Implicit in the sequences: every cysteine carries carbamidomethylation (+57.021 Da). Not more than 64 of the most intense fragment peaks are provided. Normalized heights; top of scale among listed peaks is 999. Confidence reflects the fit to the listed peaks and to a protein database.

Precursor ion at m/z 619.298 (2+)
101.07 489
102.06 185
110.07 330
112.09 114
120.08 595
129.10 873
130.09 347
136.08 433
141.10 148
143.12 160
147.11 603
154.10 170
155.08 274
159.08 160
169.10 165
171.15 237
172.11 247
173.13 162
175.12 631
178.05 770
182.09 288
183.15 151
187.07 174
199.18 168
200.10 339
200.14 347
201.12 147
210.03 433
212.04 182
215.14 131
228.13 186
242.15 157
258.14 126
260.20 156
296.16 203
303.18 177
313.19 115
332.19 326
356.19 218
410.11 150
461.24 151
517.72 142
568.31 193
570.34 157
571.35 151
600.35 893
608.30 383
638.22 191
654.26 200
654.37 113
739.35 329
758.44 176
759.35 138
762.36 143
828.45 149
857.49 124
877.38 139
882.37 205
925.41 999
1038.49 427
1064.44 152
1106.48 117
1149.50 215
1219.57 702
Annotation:
y(1)	147.11
y(3)	332.19
y(4)	461.24
y(5)	608.30
y(6)	739.35
y(8)	925.41
y(9)	1038.49
b(2)	200.10
b(3)	313.19
y(1)-18	129.10
y(1)-17	130.09
y(2)-17	258.14
b(2)-18	182.09
b(3)-17	296.16
b(7)-18	759.35
a(1)	101.07
a(2)	172.11
internal AIG	242.15
imm. E	102.06
imm. F	120.08
Match: QAIGEMFEGQK
Estimated confidence: near certain
PTMs: none; Elemental formula: C53H84N14O18S; Backbone bonds with an ion: 7 of 10; From protein: Ciliary microtubule inner protein 4 (Cimip4, Q9D9J2); Organism: Mus musculus; Measured neutral mass: 1236.581 Da; Stretches of unproven order: Q1-A2, G4-E5, G9-Q10

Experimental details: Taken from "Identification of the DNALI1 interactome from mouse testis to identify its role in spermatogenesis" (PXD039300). The sample originates from Mus musculus. Sample conditions: material: testis; genotype: Dnali1 knockout; treatment: anti-DNALI1 immunoprecipitation; extract: anti-DNALI1 immunoprecipitate; method: Orbitrap Fusion HCD DDA. Proteins were proteolysed with trypsin. Processing: isotope clusters collapsed and converted to charge 1; other peaks left as measured.